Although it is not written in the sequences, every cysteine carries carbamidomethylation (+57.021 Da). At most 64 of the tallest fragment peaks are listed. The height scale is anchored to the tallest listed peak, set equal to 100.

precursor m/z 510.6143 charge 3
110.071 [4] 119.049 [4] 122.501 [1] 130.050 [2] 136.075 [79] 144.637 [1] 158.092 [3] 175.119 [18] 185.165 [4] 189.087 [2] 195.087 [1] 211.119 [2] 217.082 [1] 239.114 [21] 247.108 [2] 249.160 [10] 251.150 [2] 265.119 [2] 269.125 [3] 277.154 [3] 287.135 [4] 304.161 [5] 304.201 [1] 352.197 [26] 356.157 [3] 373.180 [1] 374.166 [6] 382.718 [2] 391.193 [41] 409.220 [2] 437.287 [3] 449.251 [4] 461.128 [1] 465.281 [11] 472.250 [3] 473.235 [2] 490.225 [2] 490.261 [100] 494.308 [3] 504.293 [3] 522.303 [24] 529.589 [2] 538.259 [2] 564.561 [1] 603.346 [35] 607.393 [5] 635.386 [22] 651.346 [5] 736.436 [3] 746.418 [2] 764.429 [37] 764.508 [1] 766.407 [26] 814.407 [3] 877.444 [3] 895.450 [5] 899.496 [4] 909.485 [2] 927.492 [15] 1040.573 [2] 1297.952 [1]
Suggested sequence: THLIGIEYIVSER
Assignment confidence: very strong, 99%
PTMs: none
Molecular formula: C69H112N18O21
Precursor error: -2.5 ppm
Explained intensity: 92%
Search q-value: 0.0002
Measured neutral mass: 1528.821 Da
Peak annotations: imm H = 110.071 | imm Y = 136.075 | y1-NH3 = 158.092 | y1 = 175.119 | SE-CO internal = 189.087 | a2 = 211.119 | SE internal = 217.082 | b2 = 239.114 | YI-CO internal = 249.160 | HL internal = 251.150 | YI internal = 277.154 | y2-NH3 = 287.135 | y2 = 304.161 | b3 = 352.197 | y3-H2O = 373.180 | y3-NH3 = 374.166 | b7(2+) = 382.718 | y3 = 391.193 | a4 = 437.287 | b4 = 465.281 | y4-H2O = 472.250 | y4-NH3 = 473.235 | y4 = 490.261 | a5 = 494.308 | b5-H2O = 504.293 | b5 = 522.303 | y5 = 603.346 | a6 = 607.393 | b6 = 635.386 | a7 = 736.436 | b7-H2O = 746.418 | b7 = 764.429 | y6 = 766.407 | y7-H2O = 877.444 | y7 = 895.450 | a8 = 899.496 | b8-H2O = 909.485 | b8 = 927.492 | b9 = 1040.573

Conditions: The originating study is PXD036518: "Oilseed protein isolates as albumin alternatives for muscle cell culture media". Experimental condition: organism: Brassica napus; material: rapeseed protein isolate; extract: alkaline extraction, acid precipitation, soluble at pH 7.2, ultrafiltration 3 kDa. The protease used was trypsin. Spectra from Orbitrap Exploris 480, fragmentation method HCD.